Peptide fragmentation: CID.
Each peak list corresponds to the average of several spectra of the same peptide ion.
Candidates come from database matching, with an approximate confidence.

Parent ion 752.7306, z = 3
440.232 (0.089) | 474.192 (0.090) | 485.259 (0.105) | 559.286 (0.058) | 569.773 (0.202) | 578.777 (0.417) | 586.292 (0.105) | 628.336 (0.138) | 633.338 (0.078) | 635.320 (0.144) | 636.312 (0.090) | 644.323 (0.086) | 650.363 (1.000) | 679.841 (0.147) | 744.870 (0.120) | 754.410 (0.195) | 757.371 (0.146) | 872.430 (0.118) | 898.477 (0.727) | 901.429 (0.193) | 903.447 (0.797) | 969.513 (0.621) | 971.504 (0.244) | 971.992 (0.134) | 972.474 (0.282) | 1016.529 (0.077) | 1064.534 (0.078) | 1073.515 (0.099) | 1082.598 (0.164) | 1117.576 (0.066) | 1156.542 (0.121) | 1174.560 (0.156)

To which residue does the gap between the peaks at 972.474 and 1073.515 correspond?
Between the peaks lies a gap of 101.041, matching threonine (T), for which the residue mass is 101.048.

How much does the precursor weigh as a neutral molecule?
The calculation (m/z − 1.00728) × 3 returns 2255.170 Da.

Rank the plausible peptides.
KWAELESGATTIAFTPLHQR
Chance of being right: 0.99

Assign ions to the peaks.
440.232 [y3], 650.363 [y5], 898.477 [y7], 969.513 [y8], 485.259 [y8^2], 1082.598 [y9], 971.504 [y18^2], 1064.534 [y19^2], 628.336 [b5], 757.371 [b6], 901.429 [b8], 972.474 [b9], 1073.515 [b10], 1174.560 [b11], 644.323 [b12^2], 679.841 [b13^2], 633.338 [y5-17], 1156.542 [b11-18], 578.777 [b11-18^2], 635.320 [b12-18^2], 744.870 [b14-17^2], 971.992 [y18^2 iso1]

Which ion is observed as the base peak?
You are looking at y5 at m/z 650.363, which corresponds to the last 5 residues (PLHQR), charge 1+.